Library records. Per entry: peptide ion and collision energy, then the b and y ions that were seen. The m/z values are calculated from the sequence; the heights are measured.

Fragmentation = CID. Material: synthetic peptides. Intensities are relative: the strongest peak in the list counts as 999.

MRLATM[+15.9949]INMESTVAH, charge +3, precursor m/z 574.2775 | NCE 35
539.764 <999> "b9^2"
514.262 <976> "y5"
643.305 <967> "y6"
783.378 <805> "b14^2"
474.244 <701> "b8^2"
604.285 <607> "b10^2"
774.345 <573> "y7"
720.353 <435> "b6"
427.230 <379> "y4"
417.222 <323> "b7^2"
501.240 <316> "y9^2"
444.698 <306> "y8^2"
888.388 <298> "y8"
625.281 <281> "y11^2"
698.325 <280> "b12^2"
833.437 <253> "b7"
647.801 <243> "b11^2"
747.859 <211> "b13^2"
326.182 <159> "y3"
472.270 <158> "b4"
947.480 <156> "b8"
227.114 <136> "y2"
387.676 <134> "y7^2"
717.342 <103> "y13^2"
360.680 <93> "b6^2"
401.233 <80> "b3"
795.392 <79> "y14^2"
660.800 <66> "y12^2"
322.156 <62> "y6^2"
288.149 <48> "b2"
1001.472 <42> "y9"
201.120 <28> "b3^2"
287.163 <25> "b5^2"
1078.521 <19> "b9"
214.119 <6> "y4^2"
574.757 <5> "y10^2"

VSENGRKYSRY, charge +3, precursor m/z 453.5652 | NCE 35
630.310 <999> "y10^2"
586.794 <617> "y9^2"
522.273 <275> "y8^2"
465.251 <126> "y7^2"
588.278 <113> "y4"
425.214 <93> "y3"
338.182 <91> "y2"
182.081 <87> "y1"
386.209 <48> "b7^2"
213.111 <48> "y3^2"
511.257 <37> "b9^2"
316.150 <18> "b3"
1021.506 <17> "b9"
187.108 <14> "b2"
322.162 <13> "b6^2"
872.474 <9> "y6"
643.316 <4> "b6"

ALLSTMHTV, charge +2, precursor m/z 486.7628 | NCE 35
788.397 <999> "y7"
675.313 <766> "y6"
185.128 <435> "b2"
394.702 <425> "y7^2"
298.213 <421> "b3"
588.281 <293> "y5"
428.223 <231> "b8^2"
385.245 <183> "b4"
356.193 <126> "y3"
754.392 <77> "b7"
451.244 <74> "y8^2"
219.134 <62> "y2"
617.333 <54> "b6"
855.439 <52> "b8"
244.120 <9> "y4^2"
338.160 <8> "y6^2"
486.292 <5> "b5"
487.233 <2> "y4"

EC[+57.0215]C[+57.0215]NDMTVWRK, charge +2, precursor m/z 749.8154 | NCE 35
820.450 <999> "y6"
685.294 <893> "y10^2"
489.293 <583> "y3"
689.409 <463> "y5"
588.362 <345> "y4"
605.279 <286> "y9^2"
1209.550 <228> "y9"
1049.520 <195> "y8"
935.477 <184> "y7"
679.181 <183> "b5"
303.214 <146> "y2"
1352.518 <127> "b10"
676.763 <123> "b10^2"
410.729 <45> "y6^2"
525.263 <40> "y8^2"
1010.338 <38> "b8"
290.081 <37> "b2"
1196.417 <34> "b9"
810.221 <33> "b6"
564.154 <33> "b4"
911.269 <27> "b7"
450.111 <23> "b3"
468.242 <17> "y7^2"
345.208 <5> "y5^2"

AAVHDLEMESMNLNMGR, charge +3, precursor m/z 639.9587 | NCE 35
721.326 <999> "b13^2"
477.224 <979> "y4"
704.351 <882> "y6"
590.308 <549> "y5"
843.868 <545> "b15^2"
664.784 <515> "b12^2"
498.726 <428> "b9^2"
542.242 <385> "b10^2"
835.391 <344> "y7"
736.362 <313> "b7"
591.757 <269> "y10^2"
778.348 <236> "b14^2"
996.445 <235> "b9"
607.320 <232> "b6"
607.763 <232> "b11^2"
867.403 <224> "b8"
656.278 <224> "y11^2"
363.181 <218> "y3"
712.820 <207> "y12^2"
922.423 <192> "y8"
461.715 <170> "y8^2"
1083.478 <151> "b10"
232.140 <135> "y2"
526.237 <134> "y9^2"
770.334 <116> "y13^2"
872.379 <94> "b16^2"
838.863 <92> "y14^2"
418.199 <88> "y7^2"
434.205 <87> "b8^2"
494.236 <68> "b5"
352.679 <45> "y6^2"
1051.466 <44> "y9"
1214.518 <39> "b11"
379.209 <29> "b4"
888.397 <28> "y15^2"
242.150 <16> "b3"
1182.506 <13> "y10"
304.164 <12> "b6^2"
239.116 <9> "y4^2"
1311.549 <8> "y11"
1328.561 <6> "b12"
1441.645 <1> "b13"